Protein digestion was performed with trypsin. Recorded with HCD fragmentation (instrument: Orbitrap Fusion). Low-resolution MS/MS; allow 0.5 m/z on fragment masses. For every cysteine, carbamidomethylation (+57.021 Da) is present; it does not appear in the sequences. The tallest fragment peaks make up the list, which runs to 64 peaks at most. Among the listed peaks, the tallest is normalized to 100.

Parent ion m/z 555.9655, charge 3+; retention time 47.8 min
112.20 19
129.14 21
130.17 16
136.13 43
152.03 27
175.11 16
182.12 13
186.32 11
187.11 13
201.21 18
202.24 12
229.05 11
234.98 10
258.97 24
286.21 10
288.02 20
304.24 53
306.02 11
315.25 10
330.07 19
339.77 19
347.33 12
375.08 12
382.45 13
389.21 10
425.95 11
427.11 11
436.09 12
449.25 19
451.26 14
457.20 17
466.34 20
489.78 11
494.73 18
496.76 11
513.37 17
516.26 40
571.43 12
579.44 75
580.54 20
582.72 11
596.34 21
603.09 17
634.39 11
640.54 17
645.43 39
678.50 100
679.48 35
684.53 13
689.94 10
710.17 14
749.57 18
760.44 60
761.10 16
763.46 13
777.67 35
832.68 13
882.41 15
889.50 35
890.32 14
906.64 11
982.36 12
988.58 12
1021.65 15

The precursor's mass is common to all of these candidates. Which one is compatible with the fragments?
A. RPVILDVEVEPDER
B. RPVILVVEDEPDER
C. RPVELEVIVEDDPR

Answer: B
Totals of matched b and y ions: 9 for A, 17 for B and 4 for C.

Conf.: secure, 99%
Annotation: y1 175.11, y2 304.24, y4 516.26, y5 645.43, y6 760.44, y7 889.50, y8 988.58, y8(2+) 494.73, b4 466.34, b5 579.44, b6 678.50, b6(2+) 339.77, b7 777.67, b7(2+) 389.21, b8 906.64, b9 1021.65, y2-H2O 286.21, a1 129.14, b5 isotope 580.54, b6 isotope 679.48, y7 isotope 890.32